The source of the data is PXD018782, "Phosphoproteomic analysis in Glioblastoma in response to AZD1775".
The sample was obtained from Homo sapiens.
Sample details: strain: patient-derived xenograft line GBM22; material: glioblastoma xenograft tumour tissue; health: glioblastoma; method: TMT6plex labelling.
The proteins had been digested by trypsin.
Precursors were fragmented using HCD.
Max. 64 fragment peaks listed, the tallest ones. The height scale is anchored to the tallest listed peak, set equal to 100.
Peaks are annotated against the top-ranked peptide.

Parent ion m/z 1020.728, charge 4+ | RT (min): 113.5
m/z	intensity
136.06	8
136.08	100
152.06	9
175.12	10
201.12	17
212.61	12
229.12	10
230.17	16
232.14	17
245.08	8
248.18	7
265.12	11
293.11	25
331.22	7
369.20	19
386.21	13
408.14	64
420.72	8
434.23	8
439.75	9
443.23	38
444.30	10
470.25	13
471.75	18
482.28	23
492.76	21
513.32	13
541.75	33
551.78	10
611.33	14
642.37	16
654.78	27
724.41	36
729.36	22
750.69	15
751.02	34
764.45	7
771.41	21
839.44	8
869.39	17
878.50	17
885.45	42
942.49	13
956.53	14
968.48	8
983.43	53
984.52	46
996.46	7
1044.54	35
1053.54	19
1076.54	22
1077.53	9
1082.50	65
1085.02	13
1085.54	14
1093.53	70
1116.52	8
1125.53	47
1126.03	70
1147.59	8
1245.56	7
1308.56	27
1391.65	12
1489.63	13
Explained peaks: y1 = 175.12; y2 = 232.14; y3 = 369.20; y4 = 482.28; y5 = 611.33; y6 = 724.41; y7 = 839.44; y8 = 968.48; y10 = 1308.56; y10^2 = 654.78; y16^2 = 1125.53; y16^3 = 750.69; b1 = 331.22; b2 = 444.30; b5 = 869.39; b6 = 983.43; b7 = 1082.50; b8 = 1245.56; b10 = 1489.63; y16-CH4SO^2 = 1093.53; y16-H2O^2 = 1116.52; b3-H3PO4 = 513.32; b4-H3PO4 = 642.37; b5-H3PO4 = 771.41; b6-H3PO4 = 885.45; b7-H3PO4 = 984.52; b8-H3PO4 = 1147.59; b10-H3PO4 = 1391.65; DI-CO internal = 201.12; DI internal = 229.12; ED internal = 245.08; YE-CO internal = 265.12; YE internal = 293.11; YED internal = 408.14; PPM[Oxidation]K[TMT6plex]EN internal = 942.49; Y immonium = 136.08; whole tag = 230.17; y16^3 isotope = 751.02; y16^2 isotope = 1126.03
ID: [TMT6plex]-TLS[Phospho]EENVYEDILDPPM[Oxidation]K[TMT6plex]ENPY[Phospho]EDIELHGR
Assignment confidence: 99%
Modified residues: a TMT 6/10/11-plex tag on the N-terminus, phosphorylation on S3, oxidation on M16, a TMT 6/10/11-plex tag on K17 and phosphorylation on Y21
Elemental formula: C166[13C]8H271N39[15N]2O65P2S
Bond coverage: 17 of 28
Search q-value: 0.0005